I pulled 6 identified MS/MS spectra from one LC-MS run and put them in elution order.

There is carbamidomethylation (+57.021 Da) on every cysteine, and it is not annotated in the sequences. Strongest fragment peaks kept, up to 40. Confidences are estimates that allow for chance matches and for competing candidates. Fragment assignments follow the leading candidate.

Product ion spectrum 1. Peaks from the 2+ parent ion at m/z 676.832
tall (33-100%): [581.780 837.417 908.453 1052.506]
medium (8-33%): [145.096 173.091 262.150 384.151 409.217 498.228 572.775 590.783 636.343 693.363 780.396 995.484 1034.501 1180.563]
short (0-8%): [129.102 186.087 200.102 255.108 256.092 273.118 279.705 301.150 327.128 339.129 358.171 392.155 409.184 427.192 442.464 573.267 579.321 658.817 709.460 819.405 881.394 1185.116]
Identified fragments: 262.150 is y2 +SR; 409.217 is y3 +F; 579.321 is y5 +GL; 636.343 is y6 +G; 693.363 is y7 +G; 780.396 is y8 +S; 837.417 is y9 +G; 908.453 is y10 +A; 995.484 is y11 +S; 1052.506 is y12 +G; 1180.563 is y13 +Q; 590.783 is y13 2+; 173.091 is b2 +TA; 301.150 is b3 +Q; 358.171 is b4 +G; 819.405 is y9-H2O; 1034.501 is y12-H2O; 581.780 is y13-H2O 2+; 427.192 is b5-H2O; 498.228 is b6-H2O; 145.096 is a2; 186.087 is int QG; 200.102 is int AQ; 255.108 is int QGS-H2O; 273.118 is int QGS
Ranked matches:
* TAQGSAGSGGGLFSR | 99%
Elemental formula: C55H89N19O21
Calculated monoisotopic mass: 1351.6480 Da
Share of listed intensity explained: 86%
Protein match: Chaperone protein DnaJ (dnaJ2, I7GCC0)
Measured neutral mass: 1351.649 Da
Order not shown by the fragments: T1-A2, G11-L12, S14-R15

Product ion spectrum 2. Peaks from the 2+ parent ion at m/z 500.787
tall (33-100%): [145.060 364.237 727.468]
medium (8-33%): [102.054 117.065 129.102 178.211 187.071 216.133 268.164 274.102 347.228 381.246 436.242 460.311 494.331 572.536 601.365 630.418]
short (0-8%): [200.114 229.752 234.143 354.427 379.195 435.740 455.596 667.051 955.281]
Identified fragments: 234.143 is y2 +SK; 347.228 is y3 +L; 460.311 is y4 +L; 630.418 is y6 +GL; 727.468 is y7 +P; 364.237 is y7 2+; 145.060 is b2 +SG; 274.102 is b3 +E; 129.102 is y1-H2O; 216.133 is y2-H2O; 117.065 is a2; 187.071 is int GE; 268.164 is int PGL; 381.246 is int PGLL; 494.331 is int PGLLL; 102.054 is E immonium
Ranked matches:
* SGEPGLLLSK | 99%
Elemental formula: C44H77N11O15
Calculated monoisotopic mass: 999.5601 Da
Share of listed intensity explained: 77%
Protein match: Fatty-acid-CoA ligase FadD6 (fadD6, I7GER0)
Measured neutral mass: 999.559 Da
Order not shown by the fragments: S1-G2, G5-L6, S9-K10

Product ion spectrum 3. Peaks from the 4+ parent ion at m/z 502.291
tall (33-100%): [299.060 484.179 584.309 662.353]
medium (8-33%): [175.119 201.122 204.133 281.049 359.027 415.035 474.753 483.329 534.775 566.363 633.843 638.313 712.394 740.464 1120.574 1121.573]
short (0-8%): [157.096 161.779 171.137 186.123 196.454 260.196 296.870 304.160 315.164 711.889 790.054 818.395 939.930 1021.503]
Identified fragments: 204.133 is y2 +GK; 534.775 is y9 2+; 584.309 is y10 2+ +V; 633.843 is y11 2+ +V; 662.353 is y12 2+ +G; 711.889 is y13 2+ +V; 483.329 is b5; 740.464 is b8 +TVG; 186.123 is y2-H2O; 315.164 is y3-H2O; 566.363 is b6-H2O; 157.096 is int VG; 201.122 is int TV; 712.394 is y13 2+ isotope
Ranked matches:
* KLGALTVGVVTRPFSFEGK | 90%
Elemental formula: C93H152N24O25
Calculated monoisotopic mass: 2005.1360 Da
Share of listed intensity explained: 52%
Protein match: Cell division protein FtsZ (ftsZ, I7GBM4)
Measured neutral mass: 2005.135 Da
Order not shown by the fragments: K1-L5, T11-E17, G18-K19

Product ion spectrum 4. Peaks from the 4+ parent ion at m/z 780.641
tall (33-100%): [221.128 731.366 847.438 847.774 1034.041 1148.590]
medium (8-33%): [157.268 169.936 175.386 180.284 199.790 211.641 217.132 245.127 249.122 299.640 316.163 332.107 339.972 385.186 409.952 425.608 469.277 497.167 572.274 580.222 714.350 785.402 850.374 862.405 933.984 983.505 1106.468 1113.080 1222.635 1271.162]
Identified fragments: 983.505 is y9; 933.984 is y17 2+; 1034.041 is y19 2+ +SI; 1113.080 is y21 2+ +SA; 1148.590 is y22 2+ +A; 847.438 is y24 3+ +PF; 249.122 is b2 +TF; 580.222 is b5 +DDT; 221.128 is a2; 316.163 is int PFA; 332.107 is int DDT; 847.774 is y24 3+ isotope
Ranked matches:
* TFDDTPFASASIAQVHYATLHSGEEVVVK | 90%
Elemental formula: C140H211N35O46
Calculated monoisotopic mass: 3118.5247 Da
Share of listed intensity explained: 53%
Protein match: Bbc-1 (MSMEI_1315, I7FFZ0)
Measured neutral mass: 3118.535 Da
Order not shown by the fragments: T1-F2, D3-T5, P6-F7, S9-A10, S11-I12, A13-L20, H21-K29
Probably mixed in: M(+15.99)PSAVGYQPTLADEMGELQER, charge 3, m/z 780.03; its peaks: 731.366 is y6; 850.374 is b8; 862.405 is y7; 1106.468 is y9

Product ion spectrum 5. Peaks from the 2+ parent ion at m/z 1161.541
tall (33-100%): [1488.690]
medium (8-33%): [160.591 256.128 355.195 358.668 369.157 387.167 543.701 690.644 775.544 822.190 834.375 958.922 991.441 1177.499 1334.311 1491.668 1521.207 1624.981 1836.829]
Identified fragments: 991.441 is y8; 1177.499 is y10 +AD; 1488.690 is y13 +PTL; 1836.829 is y16 +GYQ; 387.167 is b4; 834.375 is b8; 369.157 is b4-H2O; 256.128 is int PSA; 355.195 is int PSAV
Ranked matches:
* MPSAVGYQPTLADEMGELQER | 90%
Elemental formula: C98H156N26O35S2
Calculated monoisotopic mass: 2321.0668 Da
Share of listed intensity explained: 59%
Protein match: ATP synthase subunit beta (atpD, A0R200)
Measured neutral mass: 2321.067 Da
Order not shown by the fragments: M1-A4, G6-Q8, P9-L11, A12-D13, E14-R21

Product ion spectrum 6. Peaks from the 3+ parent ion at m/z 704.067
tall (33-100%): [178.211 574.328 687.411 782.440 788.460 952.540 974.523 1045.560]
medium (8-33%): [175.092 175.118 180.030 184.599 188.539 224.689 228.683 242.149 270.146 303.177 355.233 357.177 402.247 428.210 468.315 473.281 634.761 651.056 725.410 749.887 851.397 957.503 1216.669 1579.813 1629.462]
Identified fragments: 175.118 is y1 +R; 303.177 is y2 +Q; 402.247 is y3 +V; 473.281 is y4 +A; 574.328 is y5 +T; 687.411 is y6 +L; 788.460 is y7 +T; 974.523 is y9 +GE; 1045.560 is y10 +A; 355.233 is b4; 468.315 is b5 +I; 725.410 is b8 +ADA; 782.440 is b9 +G; 952.540 is b11 +LG; 957.503 is y9-NH3; 242.149 is int GIA; 357.177 is int DAGL
Ranked matches:
* IGIAIADAGLGIAGETLTAVQR | 98%
Elemental formula: C92H160N26O30
Calculated monoisotopic mass: 2109.1794 Da
Share of listed intensity explained: 64%
Protein match: Uncharacterized protein (MSMEG_5873, A0R4L2)
Measured neutral mass: 2109.179 Da
Order not shown by the fragments: I1-A4, A6-A8, L10-G11, G14-E15

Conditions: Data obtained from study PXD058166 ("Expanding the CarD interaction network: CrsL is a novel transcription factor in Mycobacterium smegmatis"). This sample is of Mycolicibacterium smegmatis origin. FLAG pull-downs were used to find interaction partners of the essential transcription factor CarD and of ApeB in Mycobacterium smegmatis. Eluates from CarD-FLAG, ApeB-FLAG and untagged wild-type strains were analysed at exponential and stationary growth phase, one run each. Conditions of this sample: material: cells; genotype: CarD-FLAG; treatment: anhydrotetracycline induction; dose: 1 ng/mL anhydrotetracycline; time: stationary phase (24 h); medium: Middlebrook 7H9 with 0.2% glycerol and 0.05% Tween 80; extract: anti-FLAG immunoprecipitation eluate. The peptides come from proteins digested with trypsin. Note that the data were acquired on Orbitrap Fusion Lumos with HCD fragmentation.